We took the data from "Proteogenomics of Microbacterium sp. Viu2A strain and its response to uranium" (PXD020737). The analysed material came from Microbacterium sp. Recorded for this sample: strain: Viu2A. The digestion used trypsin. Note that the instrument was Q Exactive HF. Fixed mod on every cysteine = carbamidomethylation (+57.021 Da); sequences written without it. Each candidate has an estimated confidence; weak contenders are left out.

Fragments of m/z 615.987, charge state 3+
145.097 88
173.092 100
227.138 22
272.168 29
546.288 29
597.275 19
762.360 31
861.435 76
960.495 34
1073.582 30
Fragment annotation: {"a2": 145.10, "b2": 173.09, "y2": 272.17, "y4": 546.29, "y6": 762.36, "y7": 861.44, "y8": 960.50, "y9": 1073.58}
Assignment: TAVEGSDILVVTDHHPR
P(correct): 0.90
Mods: none
Elemental formula: C79H128N24O27
Matched intensity: 91%
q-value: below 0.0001
Observed mass: 1844.939 Da
Residues the ladder does not order: T1-A2, V3-I8, T12-D13, P16-R17